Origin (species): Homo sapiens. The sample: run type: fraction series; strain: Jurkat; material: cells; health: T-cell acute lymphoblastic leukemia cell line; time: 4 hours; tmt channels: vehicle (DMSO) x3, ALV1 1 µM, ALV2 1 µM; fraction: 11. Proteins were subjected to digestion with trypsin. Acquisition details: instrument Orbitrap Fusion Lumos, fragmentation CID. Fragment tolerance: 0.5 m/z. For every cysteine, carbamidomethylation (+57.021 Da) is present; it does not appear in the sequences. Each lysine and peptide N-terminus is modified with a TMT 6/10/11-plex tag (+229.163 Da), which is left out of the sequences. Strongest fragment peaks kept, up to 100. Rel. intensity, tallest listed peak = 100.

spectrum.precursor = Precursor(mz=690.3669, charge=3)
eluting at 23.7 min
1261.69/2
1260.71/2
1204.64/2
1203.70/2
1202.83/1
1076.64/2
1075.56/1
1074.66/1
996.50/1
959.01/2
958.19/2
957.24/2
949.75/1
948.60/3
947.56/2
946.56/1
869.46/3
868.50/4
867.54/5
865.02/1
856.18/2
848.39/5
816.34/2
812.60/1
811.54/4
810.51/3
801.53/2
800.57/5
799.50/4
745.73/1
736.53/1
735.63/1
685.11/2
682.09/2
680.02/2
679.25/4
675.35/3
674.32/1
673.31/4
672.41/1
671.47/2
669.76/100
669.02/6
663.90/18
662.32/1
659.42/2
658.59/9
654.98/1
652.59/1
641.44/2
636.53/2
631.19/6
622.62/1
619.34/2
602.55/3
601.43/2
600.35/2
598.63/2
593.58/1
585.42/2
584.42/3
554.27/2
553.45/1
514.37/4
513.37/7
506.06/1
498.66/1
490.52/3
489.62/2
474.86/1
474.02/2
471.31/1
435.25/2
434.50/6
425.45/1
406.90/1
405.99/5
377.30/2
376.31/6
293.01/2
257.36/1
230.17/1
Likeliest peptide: LQEAQM[+15.9949]QQGPEAHK
Reliability: 0.90
Modifications: oxidation on M6
Molecular formula: C82[13C]8H147N23[15N]2O28S
Monoisotopic mass: 2068.0777 Da
Intensity explained: 43%
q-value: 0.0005
Protein's organism: Homo sapiens
Precursor neutral mass: 2068.079 Da
Residues whose order the peaks leave open: L1-A4, M6-Q8, P10-E11
Fragment ions: 376.31 [y1], 513.37 [y2], 584.42 [y3], 810.51 [y5], 867.54 [y6], 671.47 [b4], 799.50 [b5], 669.76 [b10-H2O++], 377.30 [y1 isotope], 672.41 [b4 isotope]